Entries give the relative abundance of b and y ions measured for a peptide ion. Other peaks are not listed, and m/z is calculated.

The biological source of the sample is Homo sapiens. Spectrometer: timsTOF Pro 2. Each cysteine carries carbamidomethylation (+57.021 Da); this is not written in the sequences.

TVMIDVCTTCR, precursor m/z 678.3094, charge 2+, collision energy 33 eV
332.164 (69) [b3]
335.150 (21) [y2]
436.197 (14) [y3]
445.248 (6) [b4]
537.245 (31) [y4]
560.275 (21) [b5]
697.276 (100) [y5]
796.344 (72) [y6]
911.371 (72) [y7]
1024.455 (43) [y8]
1155.495 (57) [y9]

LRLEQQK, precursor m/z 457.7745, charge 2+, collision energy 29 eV
270.192 (95) [b2]
275.171 (21) [y2]
383.277 (51) [b3]
403.230 (49) [y3]
512.319 (100) [b4]
532.273 (24) [y4]
640.378 (50) [b5]
645.357 (42) [y5]
768.436 (37) [b6]

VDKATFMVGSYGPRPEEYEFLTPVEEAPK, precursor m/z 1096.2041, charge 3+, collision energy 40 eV
414.235 (29) [b4]
573.288 (34) [y5]
662.351 (70) [b6]
769.409 (100) [y7]
892.460 (36) [b8]
949.481 (70) [b9]
983.541 (40) [y9]
1014.480 (49) [b18++]
1016.007 (15) [y17++]
1152.536 (36) [b20++]
1199.577 (15) [b11]
1256.598 (15) [b12]
1313.131 (16) [y23++]
1386.665 (33) [y24++]
1437.189 (86) [y25++]
1486.705 (59) [b26++]
1522.223 (48) [b27++]